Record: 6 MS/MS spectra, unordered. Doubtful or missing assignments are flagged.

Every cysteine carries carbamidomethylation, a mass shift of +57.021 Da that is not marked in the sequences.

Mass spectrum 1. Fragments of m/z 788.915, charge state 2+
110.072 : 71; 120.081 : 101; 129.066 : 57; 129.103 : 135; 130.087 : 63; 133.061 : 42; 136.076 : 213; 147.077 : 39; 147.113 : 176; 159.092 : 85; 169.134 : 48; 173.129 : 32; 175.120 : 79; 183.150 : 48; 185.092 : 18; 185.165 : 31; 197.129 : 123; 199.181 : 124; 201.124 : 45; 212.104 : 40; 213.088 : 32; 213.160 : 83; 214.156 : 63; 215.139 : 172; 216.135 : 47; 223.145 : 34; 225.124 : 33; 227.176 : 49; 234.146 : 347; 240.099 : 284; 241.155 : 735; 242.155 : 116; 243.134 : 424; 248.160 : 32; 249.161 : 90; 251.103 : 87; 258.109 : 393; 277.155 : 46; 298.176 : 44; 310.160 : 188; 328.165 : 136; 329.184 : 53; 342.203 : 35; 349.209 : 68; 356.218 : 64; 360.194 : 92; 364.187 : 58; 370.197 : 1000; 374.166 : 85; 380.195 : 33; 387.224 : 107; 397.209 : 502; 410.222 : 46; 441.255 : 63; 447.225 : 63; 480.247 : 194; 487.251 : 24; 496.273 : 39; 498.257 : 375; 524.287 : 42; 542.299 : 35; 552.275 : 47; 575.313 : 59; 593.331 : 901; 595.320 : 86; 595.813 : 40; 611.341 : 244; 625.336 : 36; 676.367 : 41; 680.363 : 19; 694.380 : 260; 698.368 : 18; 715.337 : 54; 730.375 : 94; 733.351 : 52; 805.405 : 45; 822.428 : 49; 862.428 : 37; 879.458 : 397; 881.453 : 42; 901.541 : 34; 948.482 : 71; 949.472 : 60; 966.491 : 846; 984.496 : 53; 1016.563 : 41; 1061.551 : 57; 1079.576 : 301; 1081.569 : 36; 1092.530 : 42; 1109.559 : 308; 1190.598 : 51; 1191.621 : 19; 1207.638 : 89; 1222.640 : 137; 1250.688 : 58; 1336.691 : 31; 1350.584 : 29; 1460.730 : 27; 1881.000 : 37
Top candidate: (+27.99)-VLEQLSGQTPVYSK
Estimated confidence: 85%
Not ruled out: none in contention
Peak assignments: 129.103 is y1-H2O, 130.087 is y1-NH3, 136.076 is Y immonium, 147.113 is y1, 169.134 is int PV-CO, 173.129 is int LS-CO, 197.129 is int PV, 201.124 is int LS, 213.160 is a2, 215.139 is int LE-CO, 216.135 is y2-H2O, 223.145 is b2-H2O, 225.124 is int LE-H2O, 234.146 is y2, 240.099 is int EQ-H2O, 241.155 is b2, 243.134 is int LE, 251.103 is int YS, 258.109 is int EQ, 298.176 is int TPV, 329.184 is int QLS, 342.203 is a3, 360.194 is int PVY, 370.197 is b3, 374.166 is int SGQT, 397.209 is y3, 447.225 is int PVYS, 480.247 is b4-H2O, 496.273 is y4, 498.257 is b4, 593.331 is y5, 595.320 is y11-H2O^2, 595.813 is y11-NH3^2, 611.341 is b5, 676.367 is y6-H2O, 680.363 is b6-H2O, 694.380 is y6, 698.368 is b6, 805.405 is y7-NH3, 862.428 is y8-NH3, 879.458 is y8, 948.482 is y9-H2O, 949.472 is y9-NH3, 966.491 is y9, 984.496 is b9, 1079.576 is y10, 1190.598 is y11-NH3, 1207.638 is y11

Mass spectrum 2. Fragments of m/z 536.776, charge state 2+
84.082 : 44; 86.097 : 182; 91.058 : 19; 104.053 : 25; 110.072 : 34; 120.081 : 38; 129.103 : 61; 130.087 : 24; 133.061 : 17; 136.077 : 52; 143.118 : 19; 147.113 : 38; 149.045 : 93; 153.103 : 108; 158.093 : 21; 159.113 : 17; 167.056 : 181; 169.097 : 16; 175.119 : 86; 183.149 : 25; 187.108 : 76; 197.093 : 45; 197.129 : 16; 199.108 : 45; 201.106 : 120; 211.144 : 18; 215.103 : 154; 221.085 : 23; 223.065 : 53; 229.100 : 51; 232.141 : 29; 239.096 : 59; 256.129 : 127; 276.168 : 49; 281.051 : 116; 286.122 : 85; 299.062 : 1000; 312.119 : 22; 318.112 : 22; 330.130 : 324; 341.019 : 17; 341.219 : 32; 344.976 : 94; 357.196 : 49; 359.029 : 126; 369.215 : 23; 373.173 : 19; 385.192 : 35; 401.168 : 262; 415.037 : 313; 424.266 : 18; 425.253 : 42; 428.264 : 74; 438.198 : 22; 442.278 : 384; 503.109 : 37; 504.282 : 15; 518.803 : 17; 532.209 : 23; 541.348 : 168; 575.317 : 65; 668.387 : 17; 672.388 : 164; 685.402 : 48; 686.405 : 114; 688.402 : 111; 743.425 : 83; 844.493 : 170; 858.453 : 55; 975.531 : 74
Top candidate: (+27.99)-SVDAMVPIGR
Estimated confidence: 80%
Not ruled out: S(+27.99)VDAMVPIGR, probability 10%
Peak assignments for the first candidate: 86.097 is L/I immonium, 104.053 is M immonium, 158.093 is y1-NH3, 175.119 is y1, 187.108 is a2, 197.093 is b2-H2O, 215.103 is b2, 232.141 is y2, 312.119 is b3-H2O, 318.112 is int DAM, 330.130 is b3, 373.173 is a4, 401.168 is b4, 424.266 is y4-H2O, 425.253 is y4-NH3, 442.278 is y4, 532.209 is b5, 541.348 is y5, 672.388 is y6, 743.425 is y7, 858.453 is y8

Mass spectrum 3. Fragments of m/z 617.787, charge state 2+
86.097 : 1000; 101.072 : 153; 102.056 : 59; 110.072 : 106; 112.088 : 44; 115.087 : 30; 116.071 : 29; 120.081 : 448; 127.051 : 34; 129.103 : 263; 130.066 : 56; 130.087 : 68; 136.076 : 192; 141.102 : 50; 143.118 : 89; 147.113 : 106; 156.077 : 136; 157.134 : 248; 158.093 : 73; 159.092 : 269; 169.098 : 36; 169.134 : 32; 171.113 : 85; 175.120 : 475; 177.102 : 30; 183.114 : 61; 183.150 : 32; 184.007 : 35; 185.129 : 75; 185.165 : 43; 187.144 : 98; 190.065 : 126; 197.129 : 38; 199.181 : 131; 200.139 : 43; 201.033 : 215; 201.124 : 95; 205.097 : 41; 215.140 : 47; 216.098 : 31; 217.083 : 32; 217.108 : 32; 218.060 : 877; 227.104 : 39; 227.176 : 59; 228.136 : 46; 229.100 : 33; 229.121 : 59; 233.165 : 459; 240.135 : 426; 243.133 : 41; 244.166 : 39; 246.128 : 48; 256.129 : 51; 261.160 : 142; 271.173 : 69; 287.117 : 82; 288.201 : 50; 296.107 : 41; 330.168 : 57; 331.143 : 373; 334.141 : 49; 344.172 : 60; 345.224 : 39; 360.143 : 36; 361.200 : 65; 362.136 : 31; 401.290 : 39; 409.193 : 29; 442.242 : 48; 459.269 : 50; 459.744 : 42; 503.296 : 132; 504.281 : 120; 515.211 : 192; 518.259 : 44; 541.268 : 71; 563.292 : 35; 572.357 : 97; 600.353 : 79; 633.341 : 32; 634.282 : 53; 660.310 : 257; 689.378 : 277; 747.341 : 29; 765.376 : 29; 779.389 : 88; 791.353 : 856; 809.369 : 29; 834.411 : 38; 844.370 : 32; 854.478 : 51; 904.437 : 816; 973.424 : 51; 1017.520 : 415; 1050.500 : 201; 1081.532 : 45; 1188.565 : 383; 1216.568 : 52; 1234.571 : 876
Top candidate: no confident match

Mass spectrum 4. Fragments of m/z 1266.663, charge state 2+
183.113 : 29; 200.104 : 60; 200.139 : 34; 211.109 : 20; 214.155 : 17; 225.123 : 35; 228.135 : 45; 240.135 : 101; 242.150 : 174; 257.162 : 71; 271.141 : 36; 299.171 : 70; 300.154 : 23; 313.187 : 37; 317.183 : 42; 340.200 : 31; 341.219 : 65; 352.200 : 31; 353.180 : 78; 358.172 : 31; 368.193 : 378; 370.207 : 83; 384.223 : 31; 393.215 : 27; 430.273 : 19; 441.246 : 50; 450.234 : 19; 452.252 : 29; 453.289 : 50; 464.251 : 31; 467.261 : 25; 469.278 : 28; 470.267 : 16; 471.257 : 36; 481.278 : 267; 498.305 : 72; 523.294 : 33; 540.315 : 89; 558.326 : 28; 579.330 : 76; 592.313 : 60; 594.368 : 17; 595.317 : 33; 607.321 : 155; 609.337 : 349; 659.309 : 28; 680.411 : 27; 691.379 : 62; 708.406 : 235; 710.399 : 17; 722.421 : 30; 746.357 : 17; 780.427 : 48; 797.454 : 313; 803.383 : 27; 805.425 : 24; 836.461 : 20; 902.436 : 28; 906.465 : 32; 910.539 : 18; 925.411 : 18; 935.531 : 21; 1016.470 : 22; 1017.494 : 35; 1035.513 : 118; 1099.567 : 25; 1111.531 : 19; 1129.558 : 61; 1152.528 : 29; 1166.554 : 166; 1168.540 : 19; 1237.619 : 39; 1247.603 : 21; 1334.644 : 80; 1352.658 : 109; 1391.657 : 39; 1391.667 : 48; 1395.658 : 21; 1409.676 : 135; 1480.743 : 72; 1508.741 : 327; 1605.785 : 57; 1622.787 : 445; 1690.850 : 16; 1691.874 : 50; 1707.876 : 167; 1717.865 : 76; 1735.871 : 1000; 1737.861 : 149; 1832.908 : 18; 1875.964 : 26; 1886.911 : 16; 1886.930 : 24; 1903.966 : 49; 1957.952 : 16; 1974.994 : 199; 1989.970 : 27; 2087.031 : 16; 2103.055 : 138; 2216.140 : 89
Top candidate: LQVEHPTTEMVSGVNLPAAQLQVA
Estimated confidence: 99%
Not ruled out: none in contention
Peak assignments: 200.104 is int AQ, 200.139 is int QV-CO, 214.155 is a2, 225.123 is b2-NH3, 228.135 is int QV, 240.135 is int PAA, 242.150 is b2, 271.141 is int GVN, 299.171 is y3-H2O, 300.154 is y3-NH3, 313.187 is int AQL, 317.183 is y3, 341.219 is b3, 358.172 is int SGVN, 368.193 is int PAAQ, 370.207 is int QLQ, 384.223 is int GVNL, 441.246 is int AQLQ, 452.252 is b4-H2O, 469.278 is int QLQV, 470.267 is b4, 481.278 is int PAAQL, 558.326 is y5, 579.330 is a5, 607.321 is b5, 609.337 is int PAAQLQ, 659.309 is int PTTEMV, 746.357 is b14-NH3^2, 780.427 is y8-NH3, 797.454 is y8, 803.383 is b15-NH3^2, 805.425 is b7, 906.465 is b8, 910.539 is y9, 1017.494 is b9-H2O, 1035.513 is b9, 1099.567 is b21-H2O^2, 1166.554 is b10, 1247.603 is b11-H2O, 1334.644 is b12-H2O, 1352.658 is b12, 1391.657 is b13-H2O, 1409.676 is b13, 1480.743 is a14, 1508.741 is b14, 1622.787 is b15, 1707.876 is a16, 1717.865 is b16-H2O, 1735.871 is b16, 1875.964 is a18, 1886.930 is b18-NH3, 1903.966 is b18, 1974.994 is b19, 2103.055 is b20, 2216.140 is b21

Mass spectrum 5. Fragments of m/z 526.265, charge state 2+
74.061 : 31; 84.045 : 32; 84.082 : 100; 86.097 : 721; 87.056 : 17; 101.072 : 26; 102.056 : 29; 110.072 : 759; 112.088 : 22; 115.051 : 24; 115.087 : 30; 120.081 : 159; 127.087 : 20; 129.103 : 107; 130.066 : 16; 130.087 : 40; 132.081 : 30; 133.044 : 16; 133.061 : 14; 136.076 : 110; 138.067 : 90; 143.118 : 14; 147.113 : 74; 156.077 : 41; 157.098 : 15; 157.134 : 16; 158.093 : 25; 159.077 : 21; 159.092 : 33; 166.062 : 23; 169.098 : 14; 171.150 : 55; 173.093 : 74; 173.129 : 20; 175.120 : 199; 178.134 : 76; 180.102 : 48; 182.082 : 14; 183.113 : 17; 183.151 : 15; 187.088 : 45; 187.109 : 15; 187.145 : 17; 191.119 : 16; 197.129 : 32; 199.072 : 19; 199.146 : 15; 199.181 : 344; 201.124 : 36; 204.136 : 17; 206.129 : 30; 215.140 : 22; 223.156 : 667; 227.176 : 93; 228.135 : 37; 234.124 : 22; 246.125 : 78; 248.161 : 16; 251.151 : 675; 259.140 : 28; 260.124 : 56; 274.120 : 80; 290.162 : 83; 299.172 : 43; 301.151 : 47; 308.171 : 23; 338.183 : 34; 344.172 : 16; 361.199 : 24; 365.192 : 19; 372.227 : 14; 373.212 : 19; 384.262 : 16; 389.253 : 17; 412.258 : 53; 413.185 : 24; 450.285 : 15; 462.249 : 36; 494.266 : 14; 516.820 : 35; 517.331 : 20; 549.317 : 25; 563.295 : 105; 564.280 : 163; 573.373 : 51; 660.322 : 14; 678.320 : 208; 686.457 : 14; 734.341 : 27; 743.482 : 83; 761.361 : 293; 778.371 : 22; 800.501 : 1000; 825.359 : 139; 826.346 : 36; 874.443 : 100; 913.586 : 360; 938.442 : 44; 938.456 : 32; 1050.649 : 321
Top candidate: LLM(+15.99)DTTWR
Estimated confidence: 98%
Not ruled out: none in contention
Peak assignments: 74.061 is T immonium, 86.097 is L/I immonium, 112.088 is R-NH3 immonium, 158.093 is y1-NH3, 159.092 is W immonium, 175.120 is y1, 199.181 is a2, 227.176 is b2, 344.172 is y2-NH3, 361.199 is y2, 413.185 is y6^2, 462.249 is y3, 494.266 is p-CH4SO^2, 563.295 is y4, 678.320 is y5, 761.361 is y6-CH4SO, 825.359 is y6, 874.443 is y7-CH4SO, 938.442 is y7

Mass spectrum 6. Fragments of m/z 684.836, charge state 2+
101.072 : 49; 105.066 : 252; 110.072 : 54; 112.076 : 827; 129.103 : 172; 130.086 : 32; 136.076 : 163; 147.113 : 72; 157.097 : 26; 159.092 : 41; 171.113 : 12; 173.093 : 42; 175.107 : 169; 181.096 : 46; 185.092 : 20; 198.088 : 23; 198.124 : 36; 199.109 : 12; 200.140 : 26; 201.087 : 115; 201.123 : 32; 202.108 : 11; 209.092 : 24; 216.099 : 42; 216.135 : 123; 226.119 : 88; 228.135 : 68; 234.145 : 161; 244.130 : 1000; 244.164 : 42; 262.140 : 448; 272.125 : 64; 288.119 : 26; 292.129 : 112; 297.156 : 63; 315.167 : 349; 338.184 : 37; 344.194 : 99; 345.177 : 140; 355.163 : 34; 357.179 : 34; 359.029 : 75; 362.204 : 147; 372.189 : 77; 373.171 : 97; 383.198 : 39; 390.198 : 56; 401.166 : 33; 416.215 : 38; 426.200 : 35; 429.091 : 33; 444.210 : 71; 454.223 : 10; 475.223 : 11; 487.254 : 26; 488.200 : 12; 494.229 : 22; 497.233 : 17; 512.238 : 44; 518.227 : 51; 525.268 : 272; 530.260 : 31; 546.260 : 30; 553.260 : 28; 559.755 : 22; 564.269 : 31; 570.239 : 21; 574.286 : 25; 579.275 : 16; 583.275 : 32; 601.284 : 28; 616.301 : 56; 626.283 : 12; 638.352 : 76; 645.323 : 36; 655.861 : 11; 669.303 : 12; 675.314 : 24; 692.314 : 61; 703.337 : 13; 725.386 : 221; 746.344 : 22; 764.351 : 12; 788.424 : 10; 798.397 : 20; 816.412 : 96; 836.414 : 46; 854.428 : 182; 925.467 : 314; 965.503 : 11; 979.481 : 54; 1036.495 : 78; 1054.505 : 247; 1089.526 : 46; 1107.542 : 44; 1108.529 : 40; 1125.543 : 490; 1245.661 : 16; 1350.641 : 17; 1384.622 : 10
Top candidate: SK(+27.99)AEAESLYQSK
Estimated confidence: 65%
Not ruled out: (+27.99)-SKAEAESLYQSK, probability 20%
Peak assignments for the first candidate: 101.072 is Q immonium, 129.103 is y1-H2O, 130.086 is y1-NH3, 136.076 is Y immonium, 147.113 is y1, 173.093 is int AE-CO, 198.088 is int QS-H2O, 200.140 is int K(+27.99)A-CO, 201.087 is int AE, 201.123 is int SL, 216.099 is int QS, 216.135 is a2, 226.119 is b2-H2O, 228.135 is int K(+27.99)A, 234.145 is y2, 244.130 is b2, 272.125 is int AEA, 288.119 is int AES, 292.129 is int YQ, 297.156 is b3-H2O, 315.167 is b3, 344.194 is y3-H2O, 345.177 is y3-NH3, 357.179 is int K(+27.99)AE, 362.204 is y3, 401.166 is int AEAE, 416.215 is a4, 426.200 is b4-H2O, 444.210 is b4, 497.233 is b5-H2O, 525.268 is y4, 559.755 is b10-NH3^2, 626.283 is b6-H2O, 638.352 is y5, 725.386 is y6, 836.414 is y7-H2O, 854.428 is y7, 925.467 is y8, 1036.495 is y9-H2O, 1054.505 is y9, 1107.542 is y10-H2O, 1125.543 is y10

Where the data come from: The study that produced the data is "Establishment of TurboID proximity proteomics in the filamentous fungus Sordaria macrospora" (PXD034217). The sample was sourced from Sordaria macrospora. The study establishes TurboID-based proximity labeling (BioID) in the filamentous fungus Sordaria macrospora, using the STRIPAK complex interactor SCI1 as bait. Four biological replicates of a deletion strain complemented with SCI1-TurboID and four of a control strain expressing free TurboID were biotin-boosted, and biotinylated proteins were affinity-enriched and quantified label-free. Sample details: material: mycelium; medium: Sordaria Westergaard's medium with 50 nM biotin and 40 mg/L arginine; time: 4 days growth; treatment: biotin boost 10 µM, 30 min; extract: biotin affinity purification (Strep-Tactin). Digestion protease: trypsin. Acquisition was done on Q Exactive HF. The peak lists were processed by MaxQuant, which moves fragments of known charge to their 1+ m/z.